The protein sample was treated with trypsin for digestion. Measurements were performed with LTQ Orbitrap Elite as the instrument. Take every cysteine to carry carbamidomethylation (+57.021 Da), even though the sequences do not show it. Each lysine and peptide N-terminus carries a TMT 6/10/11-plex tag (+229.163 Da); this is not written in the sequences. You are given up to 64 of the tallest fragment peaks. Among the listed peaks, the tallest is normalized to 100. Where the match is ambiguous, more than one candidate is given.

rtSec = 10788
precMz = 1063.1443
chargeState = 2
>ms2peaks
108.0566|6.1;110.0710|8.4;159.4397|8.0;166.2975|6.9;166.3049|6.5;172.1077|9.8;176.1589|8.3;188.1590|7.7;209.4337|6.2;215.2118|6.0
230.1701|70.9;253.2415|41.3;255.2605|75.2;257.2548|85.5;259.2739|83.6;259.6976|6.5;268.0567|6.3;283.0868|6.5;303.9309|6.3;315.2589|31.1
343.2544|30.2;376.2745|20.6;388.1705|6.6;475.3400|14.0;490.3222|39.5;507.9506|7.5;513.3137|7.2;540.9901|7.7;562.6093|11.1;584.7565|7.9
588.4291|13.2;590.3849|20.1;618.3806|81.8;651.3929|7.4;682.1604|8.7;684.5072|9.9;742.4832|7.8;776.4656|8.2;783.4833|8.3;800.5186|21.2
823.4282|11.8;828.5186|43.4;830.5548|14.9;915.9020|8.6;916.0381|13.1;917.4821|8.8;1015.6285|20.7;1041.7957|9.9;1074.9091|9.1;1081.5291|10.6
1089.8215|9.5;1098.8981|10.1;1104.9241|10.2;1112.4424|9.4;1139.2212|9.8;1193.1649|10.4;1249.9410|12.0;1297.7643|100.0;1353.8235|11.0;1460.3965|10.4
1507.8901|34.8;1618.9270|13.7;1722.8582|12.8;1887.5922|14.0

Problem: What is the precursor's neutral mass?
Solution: Computed: 2124.274 Da. Method: (m/z − 1.00728) × 2.

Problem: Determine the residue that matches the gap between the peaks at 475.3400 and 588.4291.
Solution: gap=113.0891; residue=leucine or isoleucine (L/I); residue mass=113.0841

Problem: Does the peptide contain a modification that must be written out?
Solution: No, nothing to report.

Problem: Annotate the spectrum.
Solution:
y1+ 376.2745
y2+ 475.3400
y3+ 588.4291
y5+ 830.5548
y7+ 1015.6285
y10+ 1297.7643
y12+ 1507.8901
b1+ 343.2544
b2+ 490.3222
b3+ 618.3806
b5+ 828.5186
y13-NH3+ 1618.9270
a1+ 315.2589
a3+ 590.3849
a5+ 800.5186
intact tag 230.1701

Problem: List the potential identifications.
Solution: IFQPLPGQGQLELVK
Match probability: 99%